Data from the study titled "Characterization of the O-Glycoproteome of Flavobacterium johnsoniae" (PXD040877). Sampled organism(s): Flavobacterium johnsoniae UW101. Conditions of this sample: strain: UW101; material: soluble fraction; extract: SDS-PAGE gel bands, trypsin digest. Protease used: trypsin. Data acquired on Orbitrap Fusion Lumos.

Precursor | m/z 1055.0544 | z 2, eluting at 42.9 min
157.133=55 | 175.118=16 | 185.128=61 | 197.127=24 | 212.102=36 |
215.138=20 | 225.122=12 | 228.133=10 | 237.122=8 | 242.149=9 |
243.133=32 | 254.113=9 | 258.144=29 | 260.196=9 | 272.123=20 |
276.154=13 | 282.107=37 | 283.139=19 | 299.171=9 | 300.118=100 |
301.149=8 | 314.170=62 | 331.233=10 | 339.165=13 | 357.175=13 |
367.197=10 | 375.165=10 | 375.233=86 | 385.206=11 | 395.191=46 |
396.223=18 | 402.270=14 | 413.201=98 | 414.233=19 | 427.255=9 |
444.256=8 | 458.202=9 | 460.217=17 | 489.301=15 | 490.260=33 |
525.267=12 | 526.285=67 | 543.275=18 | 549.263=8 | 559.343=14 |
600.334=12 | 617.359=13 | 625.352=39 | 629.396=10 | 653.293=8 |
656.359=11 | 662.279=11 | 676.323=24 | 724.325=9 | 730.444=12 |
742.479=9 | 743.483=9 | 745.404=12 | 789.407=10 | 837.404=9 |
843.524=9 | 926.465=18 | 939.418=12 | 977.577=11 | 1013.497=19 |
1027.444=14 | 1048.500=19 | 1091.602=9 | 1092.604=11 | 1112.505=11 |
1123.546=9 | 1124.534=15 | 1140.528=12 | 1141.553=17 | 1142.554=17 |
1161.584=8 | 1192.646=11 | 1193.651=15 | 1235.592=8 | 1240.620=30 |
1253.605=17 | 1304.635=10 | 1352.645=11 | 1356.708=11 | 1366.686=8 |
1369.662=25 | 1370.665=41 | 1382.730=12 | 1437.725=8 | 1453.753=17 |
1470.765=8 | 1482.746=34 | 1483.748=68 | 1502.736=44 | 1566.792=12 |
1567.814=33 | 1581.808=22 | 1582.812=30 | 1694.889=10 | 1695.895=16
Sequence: N(deam)GKLELAGGDFYLIQLTQK
Probability correct: 0.30
Explained peaks: {"258.144": "y2-NH3+", "283.139": "b3-H2O+", "414.233": "b4+", "543.275": "b5+", "396.223": "b4-H2O+", "1453.753": "y13+", "1695.895": "y15+", "489.301": "y4+", "617.359": "y5+", "600.334": "y5-NH3+", "525.267": "b5-H2O+", "730.444": "y6+", "1382.730": "y12+", "656.359": "b6+", "843.524": "y7+", "301.149": "b3+"}